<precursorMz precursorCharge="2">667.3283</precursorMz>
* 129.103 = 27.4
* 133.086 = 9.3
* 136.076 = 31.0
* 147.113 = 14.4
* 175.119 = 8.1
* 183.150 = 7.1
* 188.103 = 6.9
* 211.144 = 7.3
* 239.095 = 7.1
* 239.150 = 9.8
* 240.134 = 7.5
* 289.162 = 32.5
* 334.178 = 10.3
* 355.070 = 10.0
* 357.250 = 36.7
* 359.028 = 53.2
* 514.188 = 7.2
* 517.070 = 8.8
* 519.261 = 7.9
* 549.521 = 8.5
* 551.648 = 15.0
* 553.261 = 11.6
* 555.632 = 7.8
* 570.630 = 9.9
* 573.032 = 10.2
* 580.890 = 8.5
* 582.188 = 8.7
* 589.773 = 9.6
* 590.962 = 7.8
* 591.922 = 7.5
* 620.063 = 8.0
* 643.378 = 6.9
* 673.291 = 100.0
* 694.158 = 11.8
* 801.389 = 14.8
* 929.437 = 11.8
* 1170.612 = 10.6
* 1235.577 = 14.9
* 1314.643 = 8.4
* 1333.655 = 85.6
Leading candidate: LGYAQKPGDDNR, probability 0.99
Mods: none
Elemental formula: C56H88N18O20
Intensity explained: 43%
Source protein: Aminopeptidase (Tb11.02.1070, Q386F5)
Protein's organism: Trypanosoma brucei
Measured neutral mass: 1332.642 Da
Order not shown by the fragments: L1-Y3, P7-D10
Peak assignments: {"136.076": "imm. Y", "175.119": "y1", "289.162": "y2", "334.178": "b3", "673.291": "y6", "801.389": "y7", "929.437": "y8", "1333.655": "prec"}

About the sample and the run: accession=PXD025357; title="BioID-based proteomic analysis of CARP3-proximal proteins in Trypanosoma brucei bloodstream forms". The sample is from Trypanosoma brucei. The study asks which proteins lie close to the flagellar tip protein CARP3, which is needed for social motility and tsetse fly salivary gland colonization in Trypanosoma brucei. Experimental condition: material: cells; time: bloodstream form. Proteins were digested with trypsin. MS used: Q Exactive. Multiply charged fragments may be listed at their singly charged m/z, since the data were charge-deconvoluted.